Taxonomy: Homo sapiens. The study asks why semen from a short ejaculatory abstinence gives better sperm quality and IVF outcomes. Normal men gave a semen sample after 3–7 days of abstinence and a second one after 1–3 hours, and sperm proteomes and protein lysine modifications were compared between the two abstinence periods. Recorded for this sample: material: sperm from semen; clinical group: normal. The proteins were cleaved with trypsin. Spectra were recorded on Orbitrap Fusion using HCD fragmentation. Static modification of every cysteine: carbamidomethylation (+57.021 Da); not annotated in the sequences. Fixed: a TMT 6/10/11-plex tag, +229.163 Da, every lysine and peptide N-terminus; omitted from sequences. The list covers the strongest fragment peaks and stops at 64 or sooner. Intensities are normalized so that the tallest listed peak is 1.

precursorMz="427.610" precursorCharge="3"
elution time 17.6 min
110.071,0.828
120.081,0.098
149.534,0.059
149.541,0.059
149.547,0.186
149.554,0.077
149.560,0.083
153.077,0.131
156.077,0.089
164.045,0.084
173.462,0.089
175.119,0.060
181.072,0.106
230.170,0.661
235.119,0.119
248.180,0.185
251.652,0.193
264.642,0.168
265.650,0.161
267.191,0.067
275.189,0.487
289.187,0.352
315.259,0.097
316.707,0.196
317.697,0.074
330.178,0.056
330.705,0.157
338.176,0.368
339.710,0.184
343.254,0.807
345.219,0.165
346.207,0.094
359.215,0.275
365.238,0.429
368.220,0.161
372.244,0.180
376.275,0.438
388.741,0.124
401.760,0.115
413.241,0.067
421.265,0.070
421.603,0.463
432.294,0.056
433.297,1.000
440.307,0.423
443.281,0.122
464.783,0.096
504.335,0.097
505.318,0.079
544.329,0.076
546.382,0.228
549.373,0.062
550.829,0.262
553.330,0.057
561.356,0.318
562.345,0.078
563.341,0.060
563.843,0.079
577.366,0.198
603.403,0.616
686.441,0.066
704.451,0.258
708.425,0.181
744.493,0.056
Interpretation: LPHTGIGK (confidence 99%)
PTMs: only the fixed ones
Elemental formula: C53[13C]8H103N13[15N]2O14
Calculated mass: 1279.8018 Da
Intensity explained: 55%
Backbone bonds with an ion: 7 of 7
From protein: Dynein axonemal heavy chain 6 (DNAH6, Q9C0G6)
Organism: Homo sapiens
Order not fixed by the main ion series: none
Fragment ions: 110.071: imm(H), 230.170: cleaved tag, 235.119: PH internal, 289.187: b3++, 315.259: a1, 330.705: b4-H2O++, 339.710: b4++, 343.254: b1, 359.215: b5-H2O++, 368.220: b5++, 376.275: y1, 421.603: p-H2O+++, 433.297: y2, 440.307: b2, 546.382: y3, 549.373: a3, 577.366: b3, 603.403: y4, 686.441: y5-H2O, 704.451: y5